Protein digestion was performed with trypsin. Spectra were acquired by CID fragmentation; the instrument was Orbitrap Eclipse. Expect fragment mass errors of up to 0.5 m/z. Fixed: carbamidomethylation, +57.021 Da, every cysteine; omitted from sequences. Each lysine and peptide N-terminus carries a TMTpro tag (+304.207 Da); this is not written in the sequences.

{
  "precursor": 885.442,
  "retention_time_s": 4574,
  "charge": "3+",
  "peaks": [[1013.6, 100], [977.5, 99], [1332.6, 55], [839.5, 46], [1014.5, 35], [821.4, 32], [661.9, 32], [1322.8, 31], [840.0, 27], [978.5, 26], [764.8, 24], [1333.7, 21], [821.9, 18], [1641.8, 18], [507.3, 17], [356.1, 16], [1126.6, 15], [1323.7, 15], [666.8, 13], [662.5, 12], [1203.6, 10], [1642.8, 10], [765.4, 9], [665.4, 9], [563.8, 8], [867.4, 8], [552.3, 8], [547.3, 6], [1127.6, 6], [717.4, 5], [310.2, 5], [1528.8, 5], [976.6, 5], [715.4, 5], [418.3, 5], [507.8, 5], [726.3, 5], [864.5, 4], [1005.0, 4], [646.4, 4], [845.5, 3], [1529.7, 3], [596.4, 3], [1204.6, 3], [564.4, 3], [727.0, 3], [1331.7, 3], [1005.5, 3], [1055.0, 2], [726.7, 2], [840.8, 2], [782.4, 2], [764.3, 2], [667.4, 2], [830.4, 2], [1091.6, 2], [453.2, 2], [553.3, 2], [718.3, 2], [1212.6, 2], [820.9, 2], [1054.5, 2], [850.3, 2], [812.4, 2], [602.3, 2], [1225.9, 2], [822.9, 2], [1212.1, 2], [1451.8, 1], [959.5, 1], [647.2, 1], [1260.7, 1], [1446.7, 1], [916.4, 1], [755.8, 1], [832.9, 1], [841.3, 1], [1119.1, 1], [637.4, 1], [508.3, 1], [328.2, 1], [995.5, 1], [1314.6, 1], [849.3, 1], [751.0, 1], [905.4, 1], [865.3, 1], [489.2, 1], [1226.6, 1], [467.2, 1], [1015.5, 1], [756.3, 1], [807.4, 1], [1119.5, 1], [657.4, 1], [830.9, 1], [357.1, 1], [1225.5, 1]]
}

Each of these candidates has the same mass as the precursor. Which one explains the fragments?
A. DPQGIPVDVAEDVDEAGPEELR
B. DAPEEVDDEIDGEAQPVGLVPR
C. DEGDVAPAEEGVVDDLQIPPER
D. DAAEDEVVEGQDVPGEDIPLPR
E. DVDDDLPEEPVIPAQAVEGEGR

DVDDDLPEEPVIPAQAVEGEGR, candidate E. Ion types: b and y; matched: 10 for A, 3 for B, 0 for C, 3 for D and 22 for E.

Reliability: 0.99
Fragment matches:
y4: 418.3
y10++: 507.3
y5: 547.3
y11++: 563.8
y6: 646.4
y6 iso1: 647.2
y13++: 661.9
b9++: 666.8
b10++: 715.4
y7: 717.4
y7 iso1: 718.3
y14++: 726.3
b11++: 764.8
b12++: 821.4
y16++: 839.5
y8: 845.5
b5: 864.5
b5 iso1: 865.3
b6: 977.5
b6 iso1: 978.5
b16++: 1005.0
y10: 1013.6
y10 iso1: 1014.5
b17++: 1055.0
y11: 1126.6
y11 iso1: 1127.6
b8: 1203.6
b8 iso1: 1204.6
y13: 1322.8
y13 iso1: 1323.7
b9: 1332.6
b9 iso1: 1333.7
y14: 1451.8
b11: 1528.8
b11 iso1: 1529.7
b12: 1641.8
b12 iso1: 1642.8